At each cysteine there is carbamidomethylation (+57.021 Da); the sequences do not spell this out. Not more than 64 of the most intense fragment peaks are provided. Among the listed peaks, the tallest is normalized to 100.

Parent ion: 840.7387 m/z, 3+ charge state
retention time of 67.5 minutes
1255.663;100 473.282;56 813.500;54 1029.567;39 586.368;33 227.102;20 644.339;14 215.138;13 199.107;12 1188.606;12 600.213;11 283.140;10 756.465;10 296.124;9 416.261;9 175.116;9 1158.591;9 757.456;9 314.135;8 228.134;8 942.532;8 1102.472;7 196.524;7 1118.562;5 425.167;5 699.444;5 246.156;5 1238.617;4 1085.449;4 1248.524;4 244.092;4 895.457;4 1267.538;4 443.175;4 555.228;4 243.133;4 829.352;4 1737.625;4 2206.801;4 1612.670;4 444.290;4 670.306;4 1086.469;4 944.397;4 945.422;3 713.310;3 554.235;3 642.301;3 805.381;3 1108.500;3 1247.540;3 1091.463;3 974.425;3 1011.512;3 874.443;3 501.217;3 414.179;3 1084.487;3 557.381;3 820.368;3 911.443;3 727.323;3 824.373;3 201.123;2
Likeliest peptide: GTPANMSSLNEYPESEGGLIGGIAR
Probability: 0.99
Modifications: none | Precursor error: -0.8 ppm | Share of listed intensity explained: 74% | Bonds covered: 13 of 24 | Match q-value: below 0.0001
Peaks accounted for:
y1+ +R 175.116
y2+ +A 246.156
y4+ +GI 416.261
y5+ +G 473.282
y6+ +I 586.368
y7+ +L 699.444
y8+ +G 756.465
y9+ +G 813.500
y10+ +E 942.532
y11+ +S 1029.567
y12+ +E 1158.591
y13+ +P 1255.663
b11+ 1102.472
y13-NH3+ 1238.617
b6-H2O+ 554.235
b6-NH3+ 555.228
b11-H2O+ 1084.487
b11-NH3+ 1085.449
b12-H2O+ 1247.540
b12-NH3+ 1248.524
a3+ 228.134
int TP 199.107
int SL 201.123
int PE 227.102
int NE 244.092
int PAN 283.140
int PES-H2O 296.124
int PES 314.135
int PANM 414.179
int PESE 443.175

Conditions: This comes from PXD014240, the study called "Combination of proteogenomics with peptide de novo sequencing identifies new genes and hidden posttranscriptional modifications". Sample from Sordaria macrospora. For digestion, trypsin was used.